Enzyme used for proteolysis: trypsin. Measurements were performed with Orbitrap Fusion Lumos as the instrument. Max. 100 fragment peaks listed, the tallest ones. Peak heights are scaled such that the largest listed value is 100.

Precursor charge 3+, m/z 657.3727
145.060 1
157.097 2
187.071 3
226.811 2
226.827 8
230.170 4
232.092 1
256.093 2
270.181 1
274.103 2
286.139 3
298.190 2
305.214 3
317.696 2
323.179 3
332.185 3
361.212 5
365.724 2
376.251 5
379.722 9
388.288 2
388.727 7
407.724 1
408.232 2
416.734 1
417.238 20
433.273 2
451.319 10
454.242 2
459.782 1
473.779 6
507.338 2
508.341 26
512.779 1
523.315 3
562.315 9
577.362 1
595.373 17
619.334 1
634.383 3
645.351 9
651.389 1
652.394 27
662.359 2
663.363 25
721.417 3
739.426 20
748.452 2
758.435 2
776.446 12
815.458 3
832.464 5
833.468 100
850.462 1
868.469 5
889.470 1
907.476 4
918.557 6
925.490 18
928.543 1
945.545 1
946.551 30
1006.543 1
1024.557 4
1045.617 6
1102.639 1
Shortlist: {"[TMTpro]-AGETLGIVGESGSGK[TMTpro]": "fair, 65%", "[TMTpro]-AGETLGLVGESGSGK[TMTpro]": "speculative, 35%"}
Observed mass: 1969.096 Da
Peak labels for the leading candidate: {"int SG": 145.060, "int VG": 157.097, "int GE": 187.071, "int SGS": 232.092, "int GES-H2O": 256.093, "int GIV": 270.181, "int GES": 274.103, "int VGE": 286.139, "y3^2": 298.190, "intact tag": 305.214, "y4-H2O^2": 317.696, "y5-H2O^2": 361.212, "b1": 376.251, "b2": 433.273, "y1": 451.319, "y7-H2O^2": 454.242, "y2": 508.341, "y8^2": 512.779, "b3": 562.315, "y3-H2O": 577.362, "y3": 595.373, "y4-H2O": 634.383, "b4-H2O": 645.351, "y4": 652.394, "b4": 663.363, "y5-H2O": 721.417, "y5": 739.426, "a5": 748.452, "b5-H2O": 758.435, "b5": 776.446, "b6-H2O": 815.458, "b6": 833.468, "y6-H2O": 850.462, "y6": 868.469, "y7-H2O": 907.476, "a7": 918.557, "y7": 925.490, "b7-H2O": 928.543, "b7": 946.551, "y8-H2O": 1006.543, "y8": 1024.557, "b8": 1045.617, "b9": 1102.639}